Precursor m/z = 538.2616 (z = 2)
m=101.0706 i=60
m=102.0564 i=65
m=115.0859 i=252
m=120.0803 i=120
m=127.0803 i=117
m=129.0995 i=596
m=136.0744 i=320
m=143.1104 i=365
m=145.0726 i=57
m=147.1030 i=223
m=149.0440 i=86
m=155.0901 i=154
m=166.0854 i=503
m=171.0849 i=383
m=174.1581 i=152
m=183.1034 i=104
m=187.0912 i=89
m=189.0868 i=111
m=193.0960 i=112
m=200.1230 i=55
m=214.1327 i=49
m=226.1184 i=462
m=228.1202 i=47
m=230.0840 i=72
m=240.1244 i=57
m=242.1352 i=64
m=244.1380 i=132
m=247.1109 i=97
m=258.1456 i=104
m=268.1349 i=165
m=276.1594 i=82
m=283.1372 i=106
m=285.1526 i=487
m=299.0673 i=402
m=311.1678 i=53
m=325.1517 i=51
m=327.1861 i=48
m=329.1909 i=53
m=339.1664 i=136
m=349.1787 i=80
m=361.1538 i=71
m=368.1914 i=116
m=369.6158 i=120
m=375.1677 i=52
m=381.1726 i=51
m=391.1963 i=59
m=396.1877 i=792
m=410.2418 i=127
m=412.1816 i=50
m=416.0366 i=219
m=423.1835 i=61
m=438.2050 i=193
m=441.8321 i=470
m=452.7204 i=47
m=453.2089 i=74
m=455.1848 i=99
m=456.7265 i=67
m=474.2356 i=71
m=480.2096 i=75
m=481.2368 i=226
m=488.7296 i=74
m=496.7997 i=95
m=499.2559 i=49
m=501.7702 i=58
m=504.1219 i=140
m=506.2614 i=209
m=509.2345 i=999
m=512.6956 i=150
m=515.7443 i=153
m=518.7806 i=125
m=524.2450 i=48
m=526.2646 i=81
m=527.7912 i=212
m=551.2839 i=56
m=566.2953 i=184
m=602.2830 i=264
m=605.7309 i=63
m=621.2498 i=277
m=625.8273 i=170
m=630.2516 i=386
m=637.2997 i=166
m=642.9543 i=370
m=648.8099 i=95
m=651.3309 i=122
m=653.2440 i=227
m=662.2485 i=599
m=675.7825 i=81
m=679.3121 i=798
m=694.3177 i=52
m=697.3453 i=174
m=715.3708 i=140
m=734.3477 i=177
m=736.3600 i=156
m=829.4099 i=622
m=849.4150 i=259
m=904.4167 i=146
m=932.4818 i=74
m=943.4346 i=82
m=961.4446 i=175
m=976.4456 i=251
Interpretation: VM[Oxidation]NLYYEK
ID confidence: 75%
Not ruled out: none close
Neutral mass: 1074.509 Da
Labelled peaks: 102.0564 = E immonium, 136.0744 = Y immonium, 247.1109 = b2, 258.1456 = y2-H2O, 276.1594 = y2, 349.1787 = y5-H2O^2+, 361.1538 = b3, 410.2418 = b4-CH4SO, 456.7265 = y7-CH4SO^2+, 474.2356 = b4, 480.2096 = y7-NH3^2+, 488.7296 = y7^2+, 506.2614 = p-CH4SO^2+, 602.2830 = y4, 637.2997 = b5, 697.3453 = y5-H2O, 715.3708 = y5, 829.4099 = y6, 976.4456 = y7

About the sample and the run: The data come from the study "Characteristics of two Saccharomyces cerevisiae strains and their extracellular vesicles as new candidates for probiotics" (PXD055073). Sample organism: Saccharomyces cerevisiae. Recorded for this sample: material: extracellular vesicles. For digestion, trypsin was used. Spectra were acquired on Q Exactive.